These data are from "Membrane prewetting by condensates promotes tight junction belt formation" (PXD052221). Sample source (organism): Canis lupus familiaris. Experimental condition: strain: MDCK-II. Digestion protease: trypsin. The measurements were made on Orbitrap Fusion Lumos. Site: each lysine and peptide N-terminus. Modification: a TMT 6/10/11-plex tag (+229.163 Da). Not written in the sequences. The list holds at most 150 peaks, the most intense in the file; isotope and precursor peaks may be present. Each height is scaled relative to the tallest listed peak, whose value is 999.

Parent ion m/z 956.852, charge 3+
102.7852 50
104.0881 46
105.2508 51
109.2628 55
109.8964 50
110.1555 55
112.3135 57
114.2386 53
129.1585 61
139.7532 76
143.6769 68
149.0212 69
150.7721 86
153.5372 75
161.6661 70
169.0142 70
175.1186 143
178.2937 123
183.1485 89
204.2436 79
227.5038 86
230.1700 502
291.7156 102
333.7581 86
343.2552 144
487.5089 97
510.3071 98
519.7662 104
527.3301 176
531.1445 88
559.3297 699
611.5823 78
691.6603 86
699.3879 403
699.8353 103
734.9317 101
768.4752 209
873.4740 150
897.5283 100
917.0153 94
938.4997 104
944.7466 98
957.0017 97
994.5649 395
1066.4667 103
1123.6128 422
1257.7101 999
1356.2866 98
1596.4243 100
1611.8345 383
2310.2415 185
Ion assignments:
y1 +R: 175.1186
y5: 527.3301
y8 +GLA: 768.4752
y10 +PE: 994.5649
y11 +E: 1123.6128
y15: 1611.8345
y19: 2310.2415
b1 +L: 343.2552
b3 +TD: 559.3297
b7: 1257.7101
b11++: 873.4740
y5-NH3: 510.3071
int. DPKE: 699.3879
whole tag: 230.1700
Hits:
  LTDPKEDPIYDEPEGLAPAALR 90%
Elemental formula: C123[13C]8H208N28[15N]2O41
Matched intensity: 62%
Bonds covered: 8 of 21
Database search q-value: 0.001
Measured neutral mass: 2867.534 Da
Residues the ladder does not order: T2-D3, P4-D7, P8-D11, P13-E14, G15-A17, P18-L21